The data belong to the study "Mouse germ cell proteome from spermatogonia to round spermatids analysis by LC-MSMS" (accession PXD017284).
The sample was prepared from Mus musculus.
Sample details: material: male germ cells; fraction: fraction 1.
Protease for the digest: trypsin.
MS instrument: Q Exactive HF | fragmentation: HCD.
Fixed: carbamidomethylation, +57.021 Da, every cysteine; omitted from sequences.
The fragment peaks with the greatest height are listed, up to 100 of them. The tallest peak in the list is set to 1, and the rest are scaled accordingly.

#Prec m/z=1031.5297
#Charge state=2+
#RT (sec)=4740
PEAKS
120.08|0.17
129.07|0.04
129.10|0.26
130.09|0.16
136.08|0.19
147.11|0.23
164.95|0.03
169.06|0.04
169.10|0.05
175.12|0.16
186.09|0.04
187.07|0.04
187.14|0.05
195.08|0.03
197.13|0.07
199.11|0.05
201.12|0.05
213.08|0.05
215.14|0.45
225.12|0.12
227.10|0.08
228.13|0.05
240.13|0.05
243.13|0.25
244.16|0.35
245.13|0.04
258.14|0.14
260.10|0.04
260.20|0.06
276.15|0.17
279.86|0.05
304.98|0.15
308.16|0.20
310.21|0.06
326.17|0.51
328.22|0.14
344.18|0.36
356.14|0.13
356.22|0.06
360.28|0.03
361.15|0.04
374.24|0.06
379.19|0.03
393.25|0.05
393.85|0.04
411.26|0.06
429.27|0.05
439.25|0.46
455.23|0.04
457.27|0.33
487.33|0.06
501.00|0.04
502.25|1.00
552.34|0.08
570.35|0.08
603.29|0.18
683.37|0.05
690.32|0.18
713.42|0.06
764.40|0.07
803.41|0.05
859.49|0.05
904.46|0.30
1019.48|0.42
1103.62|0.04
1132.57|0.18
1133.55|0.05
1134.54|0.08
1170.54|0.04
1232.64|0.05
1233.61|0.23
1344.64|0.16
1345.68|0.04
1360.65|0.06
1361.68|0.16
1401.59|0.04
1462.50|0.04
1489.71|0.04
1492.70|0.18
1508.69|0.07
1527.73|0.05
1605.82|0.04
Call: EITLLMQTLN[Deamidated]TLSTPEEK (prob. 99%)
Formula: C89H152N20O33S; Calculated monoisotopic mass: 2061.0551 Da; Mass error: -5.0 ppm; Matched intensity: 70%; Bonds covered: 15 of 17; Organism: Mus musculus; Neutral mass: 2061.045 Da; Order taken from the database: E1-I2, P15-E16
What each peak is: 147.11 y1, 276.15 y2, 502.25 y4, 603.29 y5, 690.32 y6, 803.41 y7, 904.46 y8, 1019.48 y9, 1132.57 y10, 1233.61 y11, 1361.68 y12, 1492.70 y13, 1605.82 y14, 243.13 b2, 344.18 b3, 457.27 b4, 570.35 b5, 129.10 y1-H2O, 130.09 y1-NH3, 258.14 y2-H2O, 1344.64 y12-NH3, 225.12 b2-H2O, 326.17 b3-H2O, 439.25 b4-H2O, 552.34 b5-H2O, 683.37 b6-H2O, 215.14 a2, 429.27 a4, 199.11 internal TP, 201.12 internal LS, 227.10 internal PE, 245.13 internal LM, 260.10 internal MQ, 310.21 internal ITL-H2O, 328.22 internal ITL, 356.14 internal PEE, 361.15 internal MQT